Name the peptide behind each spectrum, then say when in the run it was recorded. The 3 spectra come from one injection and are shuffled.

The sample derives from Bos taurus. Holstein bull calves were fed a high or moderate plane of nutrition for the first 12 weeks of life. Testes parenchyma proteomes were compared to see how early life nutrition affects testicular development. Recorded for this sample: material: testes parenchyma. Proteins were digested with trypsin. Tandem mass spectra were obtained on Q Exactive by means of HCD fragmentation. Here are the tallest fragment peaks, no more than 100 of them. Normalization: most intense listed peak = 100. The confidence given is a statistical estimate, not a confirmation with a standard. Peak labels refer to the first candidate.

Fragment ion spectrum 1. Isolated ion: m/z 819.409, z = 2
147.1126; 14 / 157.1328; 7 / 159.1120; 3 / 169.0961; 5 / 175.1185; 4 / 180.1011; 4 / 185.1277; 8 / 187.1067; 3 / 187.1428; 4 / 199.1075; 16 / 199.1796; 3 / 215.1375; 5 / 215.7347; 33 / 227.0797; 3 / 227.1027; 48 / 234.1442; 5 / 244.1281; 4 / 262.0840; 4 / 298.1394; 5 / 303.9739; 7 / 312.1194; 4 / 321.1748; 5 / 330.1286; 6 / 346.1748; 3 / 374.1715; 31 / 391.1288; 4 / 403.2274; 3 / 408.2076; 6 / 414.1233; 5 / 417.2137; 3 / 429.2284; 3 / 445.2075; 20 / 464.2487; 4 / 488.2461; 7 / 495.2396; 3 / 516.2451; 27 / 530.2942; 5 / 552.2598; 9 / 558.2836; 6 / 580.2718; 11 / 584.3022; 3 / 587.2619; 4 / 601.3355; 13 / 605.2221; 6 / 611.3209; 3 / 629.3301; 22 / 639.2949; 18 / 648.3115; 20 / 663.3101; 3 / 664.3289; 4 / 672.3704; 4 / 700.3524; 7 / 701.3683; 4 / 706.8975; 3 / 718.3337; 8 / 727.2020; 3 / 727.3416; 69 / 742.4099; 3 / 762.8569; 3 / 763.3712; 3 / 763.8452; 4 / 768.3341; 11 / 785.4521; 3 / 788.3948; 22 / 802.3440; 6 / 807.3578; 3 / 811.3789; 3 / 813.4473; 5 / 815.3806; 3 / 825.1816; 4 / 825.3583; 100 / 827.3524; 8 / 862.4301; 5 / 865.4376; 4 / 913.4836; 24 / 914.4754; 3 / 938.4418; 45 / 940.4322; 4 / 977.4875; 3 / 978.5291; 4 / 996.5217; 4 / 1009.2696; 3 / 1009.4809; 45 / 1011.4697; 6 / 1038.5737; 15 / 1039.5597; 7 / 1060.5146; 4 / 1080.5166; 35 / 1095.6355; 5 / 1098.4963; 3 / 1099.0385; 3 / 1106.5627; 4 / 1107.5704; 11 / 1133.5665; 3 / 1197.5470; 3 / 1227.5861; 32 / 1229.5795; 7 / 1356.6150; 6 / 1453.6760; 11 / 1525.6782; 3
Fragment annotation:
y1+ 147.1126
y2+ 234.1442
y3+ 321.1748
y4+ 408.2076
y5+ 495.2396
y6+ 552.2598
y7+ 639.2949
y8+ 768.3341
y9+ 825.3583
y10+ 938.4418
y11+ 1009.4809
y12+ 1080.5166
y13+ 1227.5861
y14+ 1356.6150
y15+ 1453.6760
y15++ 727.3416
y16++ 762.8569
b2+ 185.1277
b5+ 558.2836
b6+ 629.3301
b8+ 813.4473
y9-H2O+ 807.3578
y15-H2O++ 718.3337
b6-H2O+ 611.3209
a2+ 157.1328
a5+ 530.2942
a6+ 601.3355
a8+ 785.4521
int. AP 169.0961
int. PE-CO 199.1075
int. PE 227.1027
int. APE 298.1394
int. PEF 374.1715
int. APEF 445.2075
int. PEFAA 516.2451
Shortlist:
  LAPEFAALGESGSSSSK (0.99)
Elution time: 62.8 minutes

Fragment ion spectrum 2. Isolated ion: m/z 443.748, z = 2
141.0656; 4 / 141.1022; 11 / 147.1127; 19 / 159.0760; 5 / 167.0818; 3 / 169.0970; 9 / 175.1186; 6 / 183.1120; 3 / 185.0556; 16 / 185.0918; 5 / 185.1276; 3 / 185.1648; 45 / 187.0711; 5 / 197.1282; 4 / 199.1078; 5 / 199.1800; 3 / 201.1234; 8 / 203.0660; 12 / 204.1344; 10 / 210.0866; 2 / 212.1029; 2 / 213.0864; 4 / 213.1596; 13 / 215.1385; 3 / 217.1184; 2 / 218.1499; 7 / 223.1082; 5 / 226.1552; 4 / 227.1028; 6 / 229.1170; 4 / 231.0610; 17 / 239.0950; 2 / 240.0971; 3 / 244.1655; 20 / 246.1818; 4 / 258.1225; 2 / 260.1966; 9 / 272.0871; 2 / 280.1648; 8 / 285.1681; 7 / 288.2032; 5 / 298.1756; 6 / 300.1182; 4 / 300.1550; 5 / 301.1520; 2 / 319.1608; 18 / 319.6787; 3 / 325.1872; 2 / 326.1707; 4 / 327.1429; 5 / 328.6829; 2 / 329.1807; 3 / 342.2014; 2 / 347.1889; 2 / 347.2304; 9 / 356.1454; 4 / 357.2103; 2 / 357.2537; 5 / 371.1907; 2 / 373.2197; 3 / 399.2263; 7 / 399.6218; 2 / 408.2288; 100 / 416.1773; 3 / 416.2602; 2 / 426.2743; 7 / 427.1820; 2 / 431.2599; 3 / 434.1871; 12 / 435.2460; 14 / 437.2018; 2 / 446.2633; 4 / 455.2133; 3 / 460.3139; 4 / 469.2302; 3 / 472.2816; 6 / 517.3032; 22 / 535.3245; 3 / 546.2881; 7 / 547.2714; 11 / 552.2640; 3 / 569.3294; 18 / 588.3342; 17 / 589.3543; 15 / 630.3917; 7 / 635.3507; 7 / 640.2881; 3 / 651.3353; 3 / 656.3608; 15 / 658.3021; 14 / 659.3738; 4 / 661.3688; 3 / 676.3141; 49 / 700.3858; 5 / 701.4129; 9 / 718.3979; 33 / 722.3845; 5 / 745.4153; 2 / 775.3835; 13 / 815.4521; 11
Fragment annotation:
y1+ 147.1127
y2+ 246.1818
y3+ 347.2304
y4+ 460.3139
y5+ 589.3543
y6+ 718.3979
y7+ 815.4521
y7++ 408.2288
b2+ 169.0970
b4+ 427.1820
y6-H2O+ 700.3858
y7-H2O++ 399.2263
a2+ 141.1022
int. PEE 356.1454
int. PEEL 469.2302
Shortlist:
  APEELTVK (0.99)
Elution time: 30.6 minutes

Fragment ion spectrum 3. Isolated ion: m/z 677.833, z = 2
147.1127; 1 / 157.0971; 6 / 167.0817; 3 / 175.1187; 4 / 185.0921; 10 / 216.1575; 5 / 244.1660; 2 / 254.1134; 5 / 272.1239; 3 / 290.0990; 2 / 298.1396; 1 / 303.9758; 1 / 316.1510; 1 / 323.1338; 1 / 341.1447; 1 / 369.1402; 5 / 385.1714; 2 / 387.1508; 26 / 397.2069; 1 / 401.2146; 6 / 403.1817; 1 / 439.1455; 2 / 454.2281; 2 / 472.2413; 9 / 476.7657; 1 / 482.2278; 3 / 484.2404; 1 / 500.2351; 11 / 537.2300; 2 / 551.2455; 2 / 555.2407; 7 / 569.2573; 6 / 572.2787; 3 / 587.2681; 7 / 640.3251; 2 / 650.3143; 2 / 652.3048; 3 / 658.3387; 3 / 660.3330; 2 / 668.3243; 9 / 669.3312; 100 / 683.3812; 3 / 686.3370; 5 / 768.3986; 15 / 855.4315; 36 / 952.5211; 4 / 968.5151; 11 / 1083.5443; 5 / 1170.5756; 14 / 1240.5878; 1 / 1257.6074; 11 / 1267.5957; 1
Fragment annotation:
y1+ 175.1187
y3+ 401.2146
y5+ 572.2787
y6+ 669.3312
y7+ 768.3986
y8+ 855.4315
y9+ 968.5151
y10+ 1083.5443
y11+ 1170.5756
y12+ 1257.6074
b2+ 185.0921
b3+ 272.1239
b4+ 387.1508
b5+ 500.2351
b6+ 587.2681
b7+ 686.3370
y6-NH3+ 652.3048
y12-NH3+ 1240.5878
b2-H2O+ 167.0817
b3-H2O+ 254.1134
b4-H2O+ 369.1402
b5-H2O+ 482.2278
b6-H2O+ 569.2573
b7-H2O+ 668.3243
a2+ 157.0971
a5+ 472.2413
a7+ 658.3387
int. SSD 290.0990
int. SDL-H2O 298.1396
int. SDL 316.1510
int. NPE-H2O 323.1338
int. NPE 341.1447
int. SSDL 403.1817
Shortlist:
  PSSDLSVPGNPER (0.99)
Elution time: 38.8 minutes